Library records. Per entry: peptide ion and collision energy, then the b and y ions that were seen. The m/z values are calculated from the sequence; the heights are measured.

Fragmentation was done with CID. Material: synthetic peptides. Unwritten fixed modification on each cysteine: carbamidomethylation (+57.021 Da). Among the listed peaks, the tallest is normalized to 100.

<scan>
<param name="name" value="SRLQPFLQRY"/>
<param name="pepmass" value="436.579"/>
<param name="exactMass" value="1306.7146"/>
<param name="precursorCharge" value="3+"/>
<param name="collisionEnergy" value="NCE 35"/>
<mz_array>182.081 233.624 243.145 244.140 290.166 291.672 338.182 357.224 365.206 412.227 421.748 466.241 485.283 485.777 563.828 579.325 726.393 729.404 823.446</mz_array>
<intensity_array>2.0 2.0 5.0 1.0 11.0 18.0 4.0 2.0 100.0 54.0 68.0 48.0 34.0 14.0 8.0 74.0 3.0 6.0 3.0</intensity_array>
<assignment>"y1" "y3^2" "b4^2" "b2" "y4^2" "b5^2" "y2" "b3" "b6^2" "y6^2" "b7^2" "y3" "b4" "b8^2" "b9^2" "y4" "y5" "b6" "y6"</assignment>
</scan>

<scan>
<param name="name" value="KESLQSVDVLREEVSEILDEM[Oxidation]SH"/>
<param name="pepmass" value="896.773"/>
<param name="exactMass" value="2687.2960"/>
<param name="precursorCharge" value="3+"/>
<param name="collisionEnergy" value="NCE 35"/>
<mz_array>390.144 458.261 519.187 586.320 588.266 628.354 634.214 673.352 692.875 717.309 747.298 757.396 772.420 795.359 806.931 850.447 851.901 860.382 887.447 901.435 914.968 958.949 971.510 986.515 989.424 1008.483 1028.052 1051.999 1076.456 1085.566 1099.599 1116.028 1150.087 1172.570 1175.525 1216.087 1223.604 1255.700 1267.120 1280.608 1304.568 1433.610 1513.786</mz_array>
<intensity_array>3.1 3.1 18.8 12.5 3.1 15.6 28.1 18.8 6.2 6.2 53.1 25.0 12.5 12.5 37.5 21.9 21.9 40.6 78.1 6.2 31.2 18.8 43.8 9.4 21.9 12.5 40.6 25.0 34.4 100.0 9.4 12.5 25.0 12.5 18.8 62.5 15.6 3.1 34.4 56.2 6.2 3.1 3.1</intensity_array>
<assignment>"y3" "b4" "y4" "b5" "y10^2" "b11^2" "y5" "b6" "b12^2" "y12^2" "y6" "b13^2" "b7" "y13^2" "b14^2" "b15^2" "y14^2" "y7" "b8" "y15^2" "b16^2" "y16^2" "b17^2" "b9" "y8" "y17^2" "b18^2" "y18^2" "y9" "b19^2" "b10" "y19^2" "b20^2" "y20^2" "y10" "y21^2" "b21^2" "b11" "b22^2" "y22^2" "y11" "y12" "b13"</assignment>
</scan>

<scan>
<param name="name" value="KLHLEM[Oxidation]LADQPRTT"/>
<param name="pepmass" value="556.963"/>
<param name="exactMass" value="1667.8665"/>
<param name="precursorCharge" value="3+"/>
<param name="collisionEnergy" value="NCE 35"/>
<mz_array>221.113 237.637 242.186 301.666 311.190 359.180 377.214 379.245 384.707 394.698 441.249 451.241 474.267 476.768 492.329 524.758 534.281 589.280 598.311 602.326 621.372 645.822 646.837 714.351 717.353 724.888 768.407 770.893 775.411 788.390 881.491 901.474 952.528 1067.555 1195.614</mz_array>
<intensity_array>1.0 4.0 2.0 2.0 2.0 4.0 6.0 8.0 9.0 2.0 34.0 3.0 99.0 100.0 8.0 13.0 41.0 11.0 50.0 32.0 6.0 7.0 8.0 9.0 95.0 4.0 6.0 8.0 17.0 22.0 5.0 4.0 7.0 4.0 1.0</intensity_array>
<assignment>"y2" "y4^2" "b2" "y5^2" "b5^2" "y6^2" "y3" "b3" "b6^2" "y7^2" "b7^2" "y8^2" "y4" "b8^2" "b4" "y9^2" "b9^2" "y10^2" "b10^2" "y5" "b5" "y11^2" "b11^2" "y12^2" "y6" "b12^2" "b6" "y13^2" "b13^2" "y7" "b7" "y8" "b8" "b9" "b10"</assignment>
</scan>